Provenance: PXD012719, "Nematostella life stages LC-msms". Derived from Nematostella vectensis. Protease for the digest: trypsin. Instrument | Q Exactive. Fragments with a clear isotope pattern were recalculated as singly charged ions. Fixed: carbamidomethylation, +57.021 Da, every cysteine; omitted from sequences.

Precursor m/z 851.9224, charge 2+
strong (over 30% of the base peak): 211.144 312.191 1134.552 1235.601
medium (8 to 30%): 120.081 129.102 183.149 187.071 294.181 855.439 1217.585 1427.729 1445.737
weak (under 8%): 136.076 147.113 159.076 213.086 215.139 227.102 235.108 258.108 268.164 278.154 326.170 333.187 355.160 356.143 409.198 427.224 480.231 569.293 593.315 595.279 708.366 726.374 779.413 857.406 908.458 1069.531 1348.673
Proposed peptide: DAAPLTPEESVLAMMK
Confidence: 99%
Matched intensity: 85%; From protein: C-factor (NEMVEDRAFT_v1g158927, A7RI22); Residues: 213-228; Taxon: Nematostella vectensis; Neutral mass: 1701.830 Da; Residues whose order the peaks leave open: D1-A2, P7-E8, S10-V11
Explained peaks:
- y1-H2O, 129.102
- y1, 147.113
- a2, 159.076
- internal-PL-CO, 183.149
- b2, 187.071
- internal-PL, 211.144
- internal-LT, 215.139
- internal-PE, 227.102
- b3, 258.108
- y2, 278.154
- internal-PLT-H2O, 294.181
- internal-PLT, 312.191
- b4, 355.160
- internal-PEE, 356.143
- y3, 409.198
- y4, 480.231
- b6, 569.293
- y5, 593.315
- y7, 779.413
- y8, 908.458
- y10, 1134.552
- y11-H2O, 1217.585
- y11, 1235.601
- y12, 1348.673
- y13-H2O, 1427.729
- y13, 1445.737